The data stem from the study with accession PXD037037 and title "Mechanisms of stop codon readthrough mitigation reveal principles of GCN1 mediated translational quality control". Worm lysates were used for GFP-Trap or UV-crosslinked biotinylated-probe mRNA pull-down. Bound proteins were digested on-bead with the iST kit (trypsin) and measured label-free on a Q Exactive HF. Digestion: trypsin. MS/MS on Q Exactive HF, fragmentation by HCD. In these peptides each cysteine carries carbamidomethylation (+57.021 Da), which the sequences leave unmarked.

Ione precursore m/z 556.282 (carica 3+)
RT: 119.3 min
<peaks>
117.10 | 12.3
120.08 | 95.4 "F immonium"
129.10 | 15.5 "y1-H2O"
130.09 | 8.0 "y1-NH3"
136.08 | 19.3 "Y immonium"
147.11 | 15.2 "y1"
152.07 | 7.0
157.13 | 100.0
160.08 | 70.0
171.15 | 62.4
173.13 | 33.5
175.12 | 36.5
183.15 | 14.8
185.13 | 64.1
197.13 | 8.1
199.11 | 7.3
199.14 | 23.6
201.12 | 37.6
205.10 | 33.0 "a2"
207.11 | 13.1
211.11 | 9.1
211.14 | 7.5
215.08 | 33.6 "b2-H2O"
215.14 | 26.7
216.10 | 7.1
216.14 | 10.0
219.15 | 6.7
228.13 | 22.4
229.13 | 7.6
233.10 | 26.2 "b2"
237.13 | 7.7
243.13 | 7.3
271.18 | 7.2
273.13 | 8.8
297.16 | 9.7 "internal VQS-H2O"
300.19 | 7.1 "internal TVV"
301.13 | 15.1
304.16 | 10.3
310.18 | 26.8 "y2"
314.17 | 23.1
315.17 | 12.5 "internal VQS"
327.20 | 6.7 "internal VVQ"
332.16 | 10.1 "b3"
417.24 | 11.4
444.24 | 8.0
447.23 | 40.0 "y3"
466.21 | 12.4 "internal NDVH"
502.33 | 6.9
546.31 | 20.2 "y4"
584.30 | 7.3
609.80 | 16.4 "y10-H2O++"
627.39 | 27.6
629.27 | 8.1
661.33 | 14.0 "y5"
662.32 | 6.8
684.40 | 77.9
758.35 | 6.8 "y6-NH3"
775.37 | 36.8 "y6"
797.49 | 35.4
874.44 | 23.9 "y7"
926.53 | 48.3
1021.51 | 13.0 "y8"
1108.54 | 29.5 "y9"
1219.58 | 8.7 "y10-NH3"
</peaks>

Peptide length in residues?
Residue count: 14.

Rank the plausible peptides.
MTVVQSFVNDVHYK
ID confidence: 0.99